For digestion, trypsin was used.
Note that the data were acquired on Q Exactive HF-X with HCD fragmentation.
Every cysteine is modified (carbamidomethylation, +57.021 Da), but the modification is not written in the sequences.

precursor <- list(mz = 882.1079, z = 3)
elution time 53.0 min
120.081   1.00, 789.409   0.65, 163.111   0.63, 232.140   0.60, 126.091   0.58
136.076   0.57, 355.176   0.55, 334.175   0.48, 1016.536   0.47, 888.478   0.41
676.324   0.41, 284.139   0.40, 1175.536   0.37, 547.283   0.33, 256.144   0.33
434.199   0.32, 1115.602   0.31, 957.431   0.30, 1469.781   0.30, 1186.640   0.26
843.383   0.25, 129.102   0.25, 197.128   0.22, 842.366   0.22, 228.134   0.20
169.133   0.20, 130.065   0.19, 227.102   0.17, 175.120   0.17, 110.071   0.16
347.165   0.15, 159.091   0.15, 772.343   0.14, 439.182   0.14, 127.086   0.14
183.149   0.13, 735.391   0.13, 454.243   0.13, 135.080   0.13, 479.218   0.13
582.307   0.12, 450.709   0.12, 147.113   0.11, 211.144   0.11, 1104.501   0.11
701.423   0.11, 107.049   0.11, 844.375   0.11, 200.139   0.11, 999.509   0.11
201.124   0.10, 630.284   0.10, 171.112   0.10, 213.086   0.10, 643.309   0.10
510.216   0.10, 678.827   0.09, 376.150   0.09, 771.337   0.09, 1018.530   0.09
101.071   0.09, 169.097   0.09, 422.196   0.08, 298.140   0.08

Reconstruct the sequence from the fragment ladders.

Precursor m/z 882.1079 at 3+ works out to 2643.302 Da neutral mass.

y series from the C-terminal end, starting value H2O + H+ (19.018):
y1 175.120: +156.102 = R
y2 232.140: +57.020 = G
y3 347.165: +115.025 = D
y4 434.199: +87.034 = S
y5 547.283: +113.084 = L/I
y6 676.324: +129.041 = E
y7 789.409: +113.085 = L/I
y8 888.478: +99.069 = V
y9 1016.536: +128.058 = Q
y10 1115.602: +99.066 = V
y11 1186.640: +71.038 = A
y13 1469.781: +283.141 = a mass that would fit P + W
Beyond the last y ion, up to the whole peptide (MH+): 1174.53 = an open gap

b ladder, starting at 1.007 for a proton, read from the N-terminus:
b2 334.175: +333.168 = a mass that would fit F + W
b(n) 643.309: +309.134 = an open gap
b(n) 772.343: +129.034 = E
b(n) 843.383: +71.040 = A
b(n) 957.431: +114.048 = a mass that would fit N, or G + G
b(n) 1104.501: +147.070 = F
b(n) 1175.536: +71.035 = A

That gives [333.168 Da][309.134 Da]EA[114.048 Da]FA[283.141 Da]AVQVLELSDGR; these steps do not settle the rest. Mass does not tell L from I, so L stands for either.

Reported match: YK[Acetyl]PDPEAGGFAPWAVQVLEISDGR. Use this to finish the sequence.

- YK[Acetyl]: calculated 333.169, observed 333.168
- PDP: calculated 309.132, observed 309.134
- GG: calculated 114.043, observed 114.048
- PW: calculated 283.132, observed 283.141
Its calculated mass is 2643.297 Da, and the precursor gives 2643.302.

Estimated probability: 98%
Labelled peaks:
- 101.07: imm. Q
- 120.08: imm. F
- 126.09: imm. K(ac)-17
- 136.08: imm. Y
- 159.09: imm. W
- 169.10: int AP
- 171.11: int AV
- 175.12: y1
- 200.14: int VQ-28
- 201.12: int IS
- 213.09: int PD
- 227.10: int PE
- 228.13: int VQ
- 232.14: y2
- 256.14: int PW-28
- 284.14: int PW
- 298.14: int PEA
- 334.18: b2
- 347.17: y3
- 355.18: int APW
- 422.20: b7^2
- 434.20: y4
- 439.18: int PDPE
- 450.71: b8^2
- 454.24: int PWAV
- 479.22: b9^2
- 510.22: int PDPEA
- 547.28: y5
- 582.31: int PWAVQ
- 643.31: b5
- 676.32: y6
- 735.39: y13^2
- 772.34: b6
- 789.41: y7
- 843.38: b7
- 888.48: y8
- 957.43: b9
- 999.51: y9-17
- 1016.54: y9
- 1104.50: b10
- 1115.60: y10
- 1175.54: b11
- 1186.64: y11
- 1469.78: y13